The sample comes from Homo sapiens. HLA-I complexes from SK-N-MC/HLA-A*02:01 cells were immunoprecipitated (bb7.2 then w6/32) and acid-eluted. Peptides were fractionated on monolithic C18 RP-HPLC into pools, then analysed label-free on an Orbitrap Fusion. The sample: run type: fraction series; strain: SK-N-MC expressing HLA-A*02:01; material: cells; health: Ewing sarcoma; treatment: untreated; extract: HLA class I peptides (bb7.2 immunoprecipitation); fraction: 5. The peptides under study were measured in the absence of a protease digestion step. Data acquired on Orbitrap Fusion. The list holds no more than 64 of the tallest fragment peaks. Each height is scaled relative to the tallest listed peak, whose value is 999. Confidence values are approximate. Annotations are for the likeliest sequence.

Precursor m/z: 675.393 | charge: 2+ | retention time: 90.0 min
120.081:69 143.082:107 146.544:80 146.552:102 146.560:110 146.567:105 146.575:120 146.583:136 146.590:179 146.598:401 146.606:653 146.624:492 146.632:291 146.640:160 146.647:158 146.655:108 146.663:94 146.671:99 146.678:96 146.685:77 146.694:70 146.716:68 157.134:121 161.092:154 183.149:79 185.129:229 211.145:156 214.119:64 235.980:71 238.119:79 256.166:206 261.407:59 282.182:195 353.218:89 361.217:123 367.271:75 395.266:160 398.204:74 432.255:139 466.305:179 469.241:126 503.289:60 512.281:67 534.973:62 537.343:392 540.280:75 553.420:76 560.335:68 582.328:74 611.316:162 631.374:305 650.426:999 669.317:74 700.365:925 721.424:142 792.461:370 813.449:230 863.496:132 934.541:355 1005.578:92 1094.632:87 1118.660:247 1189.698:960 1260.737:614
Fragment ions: 161.092 y2 +AA, 700.365 y9, 813.449 y10 +I, 1094.632 y13 +PLA, 185.129 b2 +AL, 256.166 b3 +A, 353.218 b4 +P, 466.305 b5 +L, 537.343 b6 +A, 650.426 b7 +I, 1118.660 b13, 1189.698 b14 +A, 1260.737 b15 +A, 143.082 y2-H2O, 214.119 y3-H2O, 157.134 a2, 183.149 int PL-CO, 211.145 int PL, 282.182 int LAP, 395.266 int LAPL, 398.204 int PSAAA, 469.241 int PSAAAA
Call: ALAPLAIPSAAAAAAA - 0.99
PTMs: none; Calculated monoisotopic mass: 1348.7715 Da; Residues the ladder does not order: A1-L2, P8-A13